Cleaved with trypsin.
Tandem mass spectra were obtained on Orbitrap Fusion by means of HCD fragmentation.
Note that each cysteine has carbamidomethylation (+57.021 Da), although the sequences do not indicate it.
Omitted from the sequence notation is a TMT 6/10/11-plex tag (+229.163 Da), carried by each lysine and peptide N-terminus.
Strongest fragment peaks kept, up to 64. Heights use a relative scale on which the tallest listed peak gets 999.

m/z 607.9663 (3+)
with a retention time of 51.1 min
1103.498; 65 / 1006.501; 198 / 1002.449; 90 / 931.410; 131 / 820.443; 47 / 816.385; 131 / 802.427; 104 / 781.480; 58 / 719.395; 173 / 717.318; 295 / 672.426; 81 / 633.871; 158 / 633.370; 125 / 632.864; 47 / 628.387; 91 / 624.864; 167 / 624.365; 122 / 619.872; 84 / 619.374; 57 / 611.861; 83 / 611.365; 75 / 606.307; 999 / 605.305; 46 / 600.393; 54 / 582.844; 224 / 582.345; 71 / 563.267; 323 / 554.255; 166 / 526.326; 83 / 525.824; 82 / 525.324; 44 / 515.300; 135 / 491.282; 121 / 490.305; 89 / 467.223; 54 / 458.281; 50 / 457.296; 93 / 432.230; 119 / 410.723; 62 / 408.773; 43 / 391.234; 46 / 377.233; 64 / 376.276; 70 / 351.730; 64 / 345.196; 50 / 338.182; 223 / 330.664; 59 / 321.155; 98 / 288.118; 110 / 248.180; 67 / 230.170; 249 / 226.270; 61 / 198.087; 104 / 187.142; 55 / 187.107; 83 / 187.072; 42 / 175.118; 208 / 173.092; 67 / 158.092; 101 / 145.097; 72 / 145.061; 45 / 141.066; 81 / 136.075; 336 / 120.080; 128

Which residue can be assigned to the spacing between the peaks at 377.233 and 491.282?
Measured gap 114.049 versus residue mass 114.043: a match to asparagine (N).

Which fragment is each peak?
y_1 +R 175.118
y_2 +Y 338.182
y_3 +E 467.223
y_4 +S 554.255
y_5 +Y 717.318
y_6 +V 816.385
y_7 +D 931.410
y_8 +A 1002.449
y_9 +T 1103.498
b_1 +F 377.233
b_2 +N 491.282
b_3 +D 606.307
b_4 +I 719.395
b_5 +T 820.443
b_7 +AD 1006.501
y_1-NH3 158.092
y_2-NH3 321.155
b_5-H2O 802.427
int(TA-CO) 145.097
int(TA) 173.092
int(AD) 187.072
int(TAD) 288.118
imm. F 120.080
imm. Y 136.075
intact tag 230.170

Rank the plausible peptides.
FNDITADVYSEYR (very high, 99%)

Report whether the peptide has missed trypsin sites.
None were missed.